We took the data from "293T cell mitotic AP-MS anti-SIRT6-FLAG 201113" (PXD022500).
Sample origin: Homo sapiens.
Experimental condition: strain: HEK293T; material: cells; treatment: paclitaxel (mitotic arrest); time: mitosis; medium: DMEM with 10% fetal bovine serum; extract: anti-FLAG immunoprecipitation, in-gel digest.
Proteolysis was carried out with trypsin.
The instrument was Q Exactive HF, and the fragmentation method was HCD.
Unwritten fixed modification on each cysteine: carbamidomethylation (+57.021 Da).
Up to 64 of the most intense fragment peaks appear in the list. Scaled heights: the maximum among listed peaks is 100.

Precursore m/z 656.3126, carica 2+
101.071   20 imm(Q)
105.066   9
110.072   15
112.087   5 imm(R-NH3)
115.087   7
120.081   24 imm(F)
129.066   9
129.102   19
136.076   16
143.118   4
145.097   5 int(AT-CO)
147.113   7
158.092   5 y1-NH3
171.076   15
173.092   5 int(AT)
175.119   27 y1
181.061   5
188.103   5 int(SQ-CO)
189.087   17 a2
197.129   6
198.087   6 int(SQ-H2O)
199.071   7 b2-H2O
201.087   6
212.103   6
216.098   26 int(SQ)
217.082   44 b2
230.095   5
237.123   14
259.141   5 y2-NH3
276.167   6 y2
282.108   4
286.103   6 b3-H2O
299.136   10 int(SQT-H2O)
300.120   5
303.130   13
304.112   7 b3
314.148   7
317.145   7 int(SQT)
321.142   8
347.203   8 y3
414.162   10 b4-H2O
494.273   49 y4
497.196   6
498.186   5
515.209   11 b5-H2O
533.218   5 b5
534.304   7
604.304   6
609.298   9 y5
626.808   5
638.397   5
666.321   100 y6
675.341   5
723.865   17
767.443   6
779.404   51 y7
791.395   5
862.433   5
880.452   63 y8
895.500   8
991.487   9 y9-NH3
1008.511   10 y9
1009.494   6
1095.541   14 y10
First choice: TDSQTIGDFATR - 0.99
Molecular formula: C54H86N16O22
Theoretical neutral mass: 1310.6103 Da
Matched intensity: 68%
Backbone bonds with an ion: 10 of 11
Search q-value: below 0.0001
Protein: Isoform 2 of GRB2-associated-binding protein 1 (GAB1, Q13480-2)